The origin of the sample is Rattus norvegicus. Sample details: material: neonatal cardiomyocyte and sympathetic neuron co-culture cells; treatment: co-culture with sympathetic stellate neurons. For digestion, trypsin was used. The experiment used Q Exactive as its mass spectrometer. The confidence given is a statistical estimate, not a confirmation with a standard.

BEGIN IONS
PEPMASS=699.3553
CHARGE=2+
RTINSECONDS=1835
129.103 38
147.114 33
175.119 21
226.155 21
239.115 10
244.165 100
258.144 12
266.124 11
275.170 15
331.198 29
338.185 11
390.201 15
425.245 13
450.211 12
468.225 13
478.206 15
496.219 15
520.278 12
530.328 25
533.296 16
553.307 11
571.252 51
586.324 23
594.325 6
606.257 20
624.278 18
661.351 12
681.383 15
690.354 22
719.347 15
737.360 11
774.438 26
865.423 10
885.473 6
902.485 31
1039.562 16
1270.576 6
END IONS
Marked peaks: {"y1 +K": 147.114, "y2 +P": 244.165, "y3 +S": 331.198, "y5 +TT": 533.296, "y6 +Q": 661.351, "y7 +L": 774.438, "y8 +Q": 902.485, "y9 +H": 1039.562, "y9++": 520.278, "b5": 496.219, "b6 +Q": 624.278, "b7 +L": 737.360, "b8 +Q": 865.423, "y1-H2O": 129.103, "y2-H2O": 226.155, "y8-NH3": 885.473, "b5-H2O": 478.206, "b6-H2O": 606.257, "b7-H2O": 719.347, "precursor-H2O++": 690.354, "internal-TH": 239.115, "internal-HQ": 266.124}
Sequences that fit:
1. EGATHQLQTTSPK (0.99)
Mods: none | Chemical formula: C58H96N18O22 | Calculated monoisotopic mass: 1396.6947 Da | Mass error: +1.0 ppm | Bond coverage: 8 of 12 | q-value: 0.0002 | Observed mass: 1396.696 Da | Order not fixed by the main ion series: E1-T4